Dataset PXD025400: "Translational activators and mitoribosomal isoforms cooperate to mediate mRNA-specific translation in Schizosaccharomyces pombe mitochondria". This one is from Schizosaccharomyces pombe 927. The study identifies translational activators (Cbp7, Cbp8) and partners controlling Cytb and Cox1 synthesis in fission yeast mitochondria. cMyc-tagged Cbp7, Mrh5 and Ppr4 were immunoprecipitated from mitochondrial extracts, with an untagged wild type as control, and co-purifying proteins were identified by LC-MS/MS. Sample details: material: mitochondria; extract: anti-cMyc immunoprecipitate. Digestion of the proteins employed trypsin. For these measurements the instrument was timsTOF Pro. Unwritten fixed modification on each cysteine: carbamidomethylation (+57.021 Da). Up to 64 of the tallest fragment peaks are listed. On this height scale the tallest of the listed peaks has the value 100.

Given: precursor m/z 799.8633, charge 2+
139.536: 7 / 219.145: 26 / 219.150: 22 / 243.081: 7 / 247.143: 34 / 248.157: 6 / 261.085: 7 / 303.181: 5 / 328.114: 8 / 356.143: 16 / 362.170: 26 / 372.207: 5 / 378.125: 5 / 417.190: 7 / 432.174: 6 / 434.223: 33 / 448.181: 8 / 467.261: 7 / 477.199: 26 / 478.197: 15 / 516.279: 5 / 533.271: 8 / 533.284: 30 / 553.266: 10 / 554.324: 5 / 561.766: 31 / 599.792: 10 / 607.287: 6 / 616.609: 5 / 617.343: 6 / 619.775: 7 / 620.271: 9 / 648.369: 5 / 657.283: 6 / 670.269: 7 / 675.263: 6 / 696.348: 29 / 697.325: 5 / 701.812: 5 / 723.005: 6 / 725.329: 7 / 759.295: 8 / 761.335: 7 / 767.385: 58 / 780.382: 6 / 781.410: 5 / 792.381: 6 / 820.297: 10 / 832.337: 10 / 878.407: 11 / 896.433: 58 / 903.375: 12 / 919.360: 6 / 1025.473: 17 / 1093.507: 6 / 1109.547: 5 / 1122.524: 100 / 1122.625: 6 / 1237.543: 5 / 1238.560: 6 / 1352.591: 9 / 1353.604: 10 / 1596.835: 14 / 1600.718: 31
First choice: FVDDPEEAYVMQR 0.99
PTMs: none; Monoisotopic mass: 1597.7083 Da; Error: +2.4 ppm; Explained intensity: 63%; Bonds covered: 10 of 12; Source protein: Ubiquinone biosynthesis protein coq4, mitochondrial (coq4, O94453); Observed mass: 1597.712 Da
Peak assignments: {"y2": 303.181, "y3": 434.223, "y4": 533.284, "y5": 696.348, "y6": 767.385, "y7": 896.433, "y8": 1025.473, "y9": 1122.524, "y9²⁺": 561.766, "y10": 1237.543, "y11": 1352.591, "b2": 247.143, "b3": 362.170, "b4": 477.199, "b7": 832.337, "b8": 903.375, "y3-NH3": 417.190, "y7-H2O": 878.407, "a2": 219.150, "internal DDP": 328.114, "internal PEE": 356.143, "y11 isotope": 1353.604}